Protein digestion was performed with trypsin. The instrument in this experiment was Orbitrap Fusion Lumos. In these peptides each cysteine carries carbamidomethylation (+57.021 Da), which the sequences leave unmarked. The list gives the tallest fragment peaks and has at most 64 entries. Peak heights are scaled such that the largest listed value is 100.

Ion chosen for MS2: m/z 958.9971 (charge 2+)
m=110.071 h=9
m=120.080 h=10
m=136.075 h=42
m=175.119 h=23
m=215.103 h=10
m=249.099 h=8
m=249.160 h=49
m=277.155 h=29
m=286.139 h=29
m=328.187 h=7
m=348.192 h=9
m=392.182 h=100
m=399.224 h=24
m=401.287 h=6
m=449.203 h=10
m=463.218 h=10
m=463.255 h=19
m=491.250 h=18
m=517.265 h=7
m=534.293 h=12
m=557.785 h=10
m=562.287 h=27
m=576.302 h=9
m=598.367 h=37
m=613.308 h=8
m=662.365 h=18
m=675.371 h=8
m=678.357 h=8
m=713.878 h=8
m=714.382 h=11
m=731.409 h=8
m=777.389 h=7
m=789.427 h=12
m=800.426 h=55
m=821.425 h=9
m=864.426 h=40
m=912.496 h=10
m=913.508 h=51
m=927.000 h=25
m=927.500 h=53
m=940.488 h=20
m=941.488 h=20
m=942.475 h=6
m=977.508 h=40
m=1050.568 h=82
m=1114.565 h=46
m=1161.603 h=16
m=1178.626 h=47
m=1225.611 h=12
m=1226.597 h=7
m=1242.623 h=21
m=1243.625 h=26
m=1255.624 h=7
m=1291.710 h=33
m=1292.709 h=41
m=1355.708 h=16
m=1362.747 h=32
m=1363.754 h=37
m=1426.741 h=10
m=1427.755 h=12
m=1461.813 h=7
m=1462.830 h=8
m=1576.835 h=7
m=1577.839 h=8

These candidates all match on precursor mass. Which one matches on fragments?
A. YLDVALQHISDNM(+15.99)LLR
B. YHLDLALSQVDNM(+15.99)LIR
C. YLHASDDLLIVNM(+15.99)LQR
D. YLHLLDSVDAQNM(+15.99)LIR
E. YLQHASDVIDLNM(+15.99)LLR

Option A.

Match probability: 99%
Ion assignments: 110.07 Imm-H, 136.08 Imm-Y, 175.12 y1, 215.10 int DV, 249.16 a2, 277.16 b2, 286.14 int DVA, 328.19 int LDV, 392.18 b3, 399.22 int LDVA, 401.29 y3, 463.26 a4, 491.25 b4, 534.29 a5, 557.79 y9^2, 562.29 b5, 598.37 y5-CH4SO, 613.31 y10-NH3^2, 662.37 y5, 675.37 b6, 678.36 y11^2, 713.88 y12^2, 714.38 y12^2 isotope, 777.39 y6, 800.43 y7-CH4SO, 864.43 y7, 912.50 a8, 913.51 y8-CH4SO, 927.00 p-CH4SO^2, 927.50 p-CH4SO^2 isotope, 940.49 b8, 941.49 b8 isotope, 977.51 y8, 1050.57 y9-CH4SO, 1114.57 y9, 1178.63 y10-CH4SO, 1242.62 y10, 1243.63 y10 isotope, 1255.62 b11, 1291.71 y11-CH4SO, 1292.71 y11-CH4SO isotope, 1355.71 y11, 1362.75 y12-CH4SO, 1363.75 y12-CH4SO isotope, 1426.74 y12, 1427.76 y12 isotope, 1461.81 y13-CH4SO, 1576.84 y14-CH4SO, 1577.84 y14-CH4SO isotope